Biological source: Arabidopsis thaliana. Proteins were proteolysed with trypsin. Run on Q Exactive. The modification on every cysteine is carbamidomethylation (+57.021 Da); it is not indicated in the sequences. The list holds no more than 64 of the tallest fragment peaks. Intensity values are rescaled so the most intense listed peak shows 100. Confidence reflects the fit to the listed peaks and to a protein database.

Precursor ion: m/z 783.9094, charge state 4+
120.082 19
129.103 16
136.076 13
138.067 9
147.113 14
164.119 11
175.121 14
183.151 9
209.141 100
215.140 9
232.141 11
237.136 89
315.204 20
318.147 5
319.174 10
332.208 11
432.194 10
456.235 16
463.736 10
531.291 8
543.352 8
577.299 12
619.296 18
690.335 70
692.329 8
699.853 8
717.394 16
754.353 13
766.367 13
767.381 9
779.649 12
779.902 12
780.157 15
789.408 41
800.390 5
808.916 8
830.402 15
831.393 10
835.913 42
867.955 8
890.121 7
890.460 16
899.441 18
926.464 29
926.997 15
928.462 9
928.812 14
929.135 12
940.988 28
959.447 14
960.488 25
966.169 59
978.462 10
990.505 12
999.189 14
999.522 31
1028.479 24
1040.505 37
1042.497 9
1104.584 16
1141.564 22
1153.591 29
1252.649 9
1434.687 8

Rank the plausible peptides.
HVLDSLRPYSTETGGGPLVINHVAYHSGR
How sure: 99%

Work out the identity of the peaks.
| m/z | ion |
|---|---|
| 136.076 | imm(Y) |
| 175.121 | y1 |
| 209.141 | a2 |
| 232.141 | y2 |
| 237.136 | b2 |
| 319.174 | y3 |
| 332.208 | b3-18 |
| 456.235 | y4 |
| 463.736 | y8^2 |
| 577.299 | y10^2 |
| 619.296 | y5 |
| 690.335 | y6 |
| 699.853 | b12^2 |
| 779.649 | precursor-17^4 |
| 779.902 | precursor-17^4+i |
| 780.157 | precursor-17^4+2i |
| 789.408 | y7 |
| 808.916 | y16-17^2 |
| 835.913 | b16^2 |
| 867.955 | y17^2 |
| 890.121 | y25^3 |
| 890.460 | y25^3+i |
| 926.464 | y8 |
| 928.462 | y26^3 |
| 940.988 | b18^2 |
| 966.169 | y27^3 |
| 990.505 | b19^2 |
| 999.189 | y28^3 |
| 999.522 | y28^3+i |
| 1040.505 | y9 |
| 1153.591 | y10 |
| 1252.649 | y11 |

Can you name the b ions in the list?
b2, b12, b16, b18 and b19.

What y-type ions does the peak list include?
y1, y2, y3, y4, y5, y6, y7, y8, y9, y10, y11, y17, y25, y26, y27 and y28.

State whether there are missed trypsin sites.
Missed sites: 0.

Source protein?
Acetylornithine deacetylase (At4g17830, Q9C5C4), residues 51 to 79; number of other genes with the same peptide: 3.